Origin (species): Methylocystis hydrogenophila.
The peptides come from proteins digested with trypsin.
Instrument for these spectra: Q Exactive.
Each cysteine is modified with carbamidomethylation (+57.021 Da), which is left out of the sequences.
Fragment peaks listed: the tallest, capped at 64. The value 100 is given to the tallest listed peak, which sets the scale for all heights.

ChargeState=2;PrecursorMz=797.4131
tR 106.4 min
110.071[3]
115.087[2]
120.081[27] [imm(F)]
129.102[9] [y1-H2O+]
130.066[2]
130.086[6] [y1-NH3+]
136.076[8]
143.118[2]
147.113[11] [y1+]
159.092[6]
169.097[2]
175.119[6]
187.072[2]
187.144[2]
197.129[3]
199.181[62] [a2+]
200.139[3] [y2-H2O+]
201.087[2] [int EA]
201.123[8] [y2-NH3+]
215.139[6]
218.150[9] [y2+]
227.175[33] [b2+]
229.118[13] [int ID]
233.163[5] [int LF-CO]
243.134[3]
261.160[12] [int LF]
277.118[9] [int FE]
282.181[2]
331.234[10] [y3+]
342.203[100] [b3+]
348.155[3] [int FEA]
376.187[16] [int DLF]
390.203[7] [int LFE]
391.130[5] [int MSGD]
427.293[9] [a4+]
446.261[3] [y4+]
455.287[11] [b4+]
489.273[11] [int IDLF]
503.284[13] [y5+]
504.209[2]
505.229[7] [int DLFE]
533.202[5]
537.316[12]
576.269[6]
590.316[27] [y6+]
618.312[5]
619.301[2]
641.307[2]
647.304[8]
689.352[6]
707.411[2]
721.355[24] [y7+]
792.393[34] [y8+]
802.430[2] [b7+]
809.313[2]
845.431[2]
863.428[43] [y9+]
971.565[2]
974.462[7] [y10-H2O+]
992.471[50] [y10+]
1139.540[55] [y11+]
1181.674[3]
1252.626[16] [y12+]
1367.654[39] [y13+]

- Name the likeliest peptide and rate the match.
  - IIDLFEAAMSGDIAK [99%]

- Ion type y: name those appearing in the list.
  y1, y2, y3, y4, y5, y6, y7, y8, y9, y10, y11, y12 and y13.

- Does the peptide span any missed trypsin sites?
  None were missed.

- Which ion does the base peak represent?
  The ion b3+ accounts for m/z 342.203: the first 3 residues (IID), charge 1+.

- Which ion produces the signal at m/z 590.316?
  Peak at m/z 590.316, assigned y6+: the last 6 residues (SGDIAK), charge 1+.